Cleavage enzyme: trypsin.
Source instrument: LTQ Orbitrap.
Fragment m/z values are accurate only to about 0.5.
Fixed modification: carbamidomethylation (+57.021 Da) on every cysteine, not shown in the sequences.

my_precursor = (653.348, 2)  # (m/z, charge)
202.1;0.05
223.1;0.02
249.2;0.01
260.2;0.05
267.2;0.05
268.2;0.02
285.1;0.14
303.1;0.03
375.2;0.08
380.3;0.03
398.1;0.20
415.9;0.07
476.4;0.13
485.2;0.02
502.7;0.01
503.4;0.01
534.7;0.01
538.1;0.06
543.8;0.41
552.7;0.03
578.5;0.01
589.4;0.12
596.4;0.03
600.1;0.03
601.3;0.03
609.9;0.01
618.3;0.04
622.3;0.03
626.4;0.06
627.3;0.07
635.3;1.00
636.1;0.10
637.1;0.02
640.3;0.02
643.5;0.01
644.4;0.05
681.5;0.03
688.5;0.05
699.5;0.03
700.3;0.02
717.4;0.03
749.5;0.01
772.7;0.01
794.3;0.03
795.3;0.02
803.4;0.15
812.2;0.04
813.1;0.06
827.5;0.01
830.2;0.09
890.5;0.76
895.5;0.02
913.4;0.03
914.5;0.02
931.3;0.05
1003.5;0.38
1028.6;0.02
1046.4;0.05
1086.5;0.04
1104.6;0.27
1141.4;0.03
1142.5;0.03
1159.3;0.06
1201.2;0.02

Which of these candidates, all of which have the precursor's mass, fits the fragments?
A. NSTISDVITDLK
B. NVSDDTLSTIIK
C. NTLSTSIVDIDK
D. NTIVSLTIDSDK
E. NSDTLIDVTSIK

A, i.e. NSTISDVITDLK.

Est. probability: 99%
Explained peaks:
890.5,y8
543.8,y10-H2O++
1003.5,y9
1104.6,y10
398.1,b4-H2O
803.4,y7
285.1,b3-H2O
476.4,y4
589.4,y5
830.2,b8
375.2,y3
688.5,y6
644.4,prec-H2O++
931.3,b9
202.1,b2
260.2,y2
1046.4,b10
812.2,b8-H2O
1086.5,y10-H2O
618.3,b6
303.1,b3
913.4,b9-H2O
596.4,y11++
1142.5,b11-NH3
717.4,b7
601.3,b6-NH3
699.5,b7-H2O
600.1,b6-H2O